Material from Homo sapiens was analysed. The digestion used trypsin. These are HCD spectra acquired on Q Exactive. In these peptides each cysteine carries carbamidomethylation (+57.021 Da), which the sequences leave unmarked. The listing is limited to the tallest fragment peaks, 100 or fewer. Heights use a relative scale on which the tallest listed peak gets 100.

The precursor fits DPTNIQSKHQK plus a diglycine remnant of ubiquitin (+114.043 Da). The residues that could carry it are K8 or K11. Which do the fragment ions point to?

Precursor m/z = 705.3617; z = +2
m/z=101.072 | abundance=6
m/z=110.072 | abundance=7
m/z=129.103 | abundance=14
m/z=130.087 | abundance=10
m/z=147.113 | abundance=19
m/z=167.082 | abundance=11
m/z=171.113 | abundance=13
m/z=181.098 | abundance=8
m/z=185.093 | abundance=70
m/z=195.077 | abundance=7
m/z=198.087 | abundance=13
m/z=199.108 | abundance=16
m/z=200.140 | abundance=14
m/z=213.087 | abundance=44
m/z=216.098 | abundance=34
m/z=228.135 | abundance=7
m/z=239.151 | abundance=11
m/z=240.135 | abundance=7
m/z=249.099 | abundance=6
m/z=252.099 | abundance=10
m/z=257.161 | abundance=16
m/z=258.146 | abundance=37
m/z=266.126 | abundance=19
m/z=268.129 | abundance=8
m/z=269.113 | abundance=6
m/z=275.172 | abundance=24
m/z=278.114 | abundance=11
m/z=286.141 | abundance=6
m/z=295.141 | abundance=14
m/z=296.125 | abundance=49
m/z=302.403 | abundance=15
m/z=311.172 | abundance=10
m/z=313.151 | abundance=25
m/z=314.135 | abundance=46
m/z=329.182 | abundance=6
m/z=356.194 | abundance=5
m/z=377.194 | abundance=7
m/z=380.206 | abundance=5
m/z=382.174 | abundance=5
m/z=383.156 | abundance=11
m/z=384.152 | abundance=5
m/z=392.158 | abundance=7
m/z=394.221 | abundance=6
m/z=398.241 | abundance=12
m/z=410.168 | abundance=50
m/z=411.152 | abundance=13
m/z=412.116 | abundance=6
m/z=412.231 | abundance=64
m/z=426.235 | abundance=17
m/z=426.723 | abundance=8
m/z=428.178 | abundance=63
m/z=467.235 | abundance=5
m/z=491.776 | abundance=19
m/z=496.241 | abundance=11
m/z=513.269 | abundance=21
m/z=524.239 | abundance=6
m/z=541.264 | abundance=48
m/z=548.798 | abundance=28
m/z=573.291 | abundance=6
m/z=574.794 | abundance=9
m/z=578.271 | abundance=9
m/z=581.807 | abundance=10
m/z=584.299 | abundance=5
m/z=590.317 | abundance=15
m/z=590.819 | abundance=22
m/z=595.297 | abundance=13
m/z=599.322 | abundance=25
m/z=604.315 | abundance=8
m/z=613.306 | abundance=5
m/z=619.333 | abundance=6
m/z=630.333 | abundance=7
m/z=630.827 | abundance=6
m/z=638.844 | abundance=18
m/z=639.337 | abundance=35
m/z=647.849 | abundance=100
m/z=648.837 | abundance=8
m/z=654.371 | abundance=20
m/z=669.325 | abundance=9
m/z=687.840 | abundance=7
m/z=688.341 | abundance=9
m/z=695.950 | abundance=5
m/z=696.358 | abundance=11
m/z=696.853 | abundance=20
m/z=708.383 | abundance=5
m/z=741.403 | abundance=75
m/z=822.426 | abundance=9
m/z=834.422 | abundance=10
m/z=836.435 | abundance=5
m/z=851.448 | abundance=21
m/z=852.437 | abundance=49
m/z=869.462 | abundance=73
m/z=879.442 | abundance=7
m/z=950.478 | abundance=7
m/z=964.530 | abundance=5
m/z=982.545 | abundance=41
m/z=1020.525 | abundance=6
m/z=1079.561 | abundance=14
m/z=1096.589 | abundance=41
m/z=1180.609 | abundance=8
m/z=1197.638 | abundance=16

Modified at K8: DPTNIQSK[GG]HQK. The evidence from y1 at 147.113, y2 at 275.172 and y3 at 412.231 fits K8 and not K11.

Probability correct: 0.99
Peak annotations:
647.85,y10^2
741.40,y5
869.46,y6
185.09,a2
412.23,y3
428.18,b4
410.17,b4-18
296.13,b3-18
852.44,y6-17
541.26,b5
314.14,b3
213.09,b2
1096.59,y8
982.55,y7
258.15,y2-17
639.34,y10-17^2
216.10,TN internal
548.80,y8^2
599.32,y9^2
313.15,PTN internal
275.17,y2
851.45,y6-18
513.27,a5
696.85,precursor-17^2
654.37,y4
147.11,y1
266.13,HQ internal
491.78,y7^2
638.84,y10-18^2
426.24,PTNI internal
257.16,y2-18
1197.64,y9
199.11,PT internal
590.32,y9-18^2
295.14,PTN-18 internal
129.10,y1-18
200.14,NI-28 internal
1079.56,y8-17
595.30,QSK[GG]H internal
198.09,TN-18 internal
411.15,b4-17
171.11,PT-28 internal
696.36,precursor-18^2
311.17,TNI-18 internal
130.09,y1-17
669.33,b6
426.72,y6-17^2
181.10,PT-18 internal
1180.61,y9-17
110.07,imm H
195.08,b2-18
228.14,NI internal
329.18,TNI internal
101.07,imm Q
524.24,b5-17
286.14,a3
394.22,y3-18
380.21,K[GG]H internal
356.19,NIQ internal
964.53,y7-18
467.24,SK[GG]H internal